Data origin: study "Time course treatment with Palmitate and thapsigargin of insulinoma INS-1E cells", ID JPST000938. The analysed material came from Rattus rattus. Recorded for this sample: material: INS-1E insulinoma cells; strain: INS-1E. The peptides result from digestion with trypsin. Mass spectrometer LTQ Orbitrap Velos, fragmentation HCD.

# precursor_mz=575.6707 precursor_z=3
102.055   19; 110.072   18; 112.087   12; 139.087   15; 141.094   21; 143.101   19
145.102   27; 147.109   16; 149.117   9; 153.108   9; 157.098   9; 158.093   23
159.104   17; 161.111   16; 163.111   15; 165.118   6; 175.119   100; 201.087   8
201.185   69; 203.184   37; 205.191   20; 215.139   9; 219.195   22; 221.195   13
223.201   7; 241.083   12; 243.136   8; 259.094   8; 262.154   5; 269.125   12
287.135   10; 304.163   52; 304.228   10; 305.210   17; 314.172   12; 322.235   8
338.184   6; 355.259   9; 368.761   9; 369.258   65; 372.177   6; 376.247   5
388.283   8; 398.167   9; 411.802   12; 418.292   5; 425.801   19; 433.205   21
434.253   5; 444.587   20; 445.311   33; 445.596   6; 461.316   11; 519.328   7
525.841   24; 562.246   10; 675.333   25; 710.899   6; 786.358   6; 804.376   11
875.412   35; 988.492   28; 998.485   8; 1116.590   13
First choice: [iTRAQ8plex]-K[iTRAQ8plex]IAELEEER (high)
Mods: an iTRAQ 8-plex tag on the N-terminus and an iTRAQ 8-plex tag on K1; Molecular formula: C61[13C]14H129N19[15N]2O24; Theoretical neutral mass: 1723.9930 Da; Explained intensity: 45%; Bonds covered: 8 of 8; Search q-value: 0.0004; Source protein: Microtubule-associated protein 1B (Map1b, P15205); Observed mass: 1723.990 Da; Order not fixed by the main ion series: none
What each peak is:
102.055  immonium E
112.087  immonium R-NH3
158.093  y1-NH3
175.119  y1
287.135  y2-NH3
304.163  y2
305.210  tag ion
314.172  int IAE
369.258  b1++
372.177  int ELE
425.801  b2++
433.205  y3
461.316  b3++
525.841  b4++
562.246  y4
675.333  y5
786.358  y6-H2O
804.376  y6
875.412  y7
988.492  y8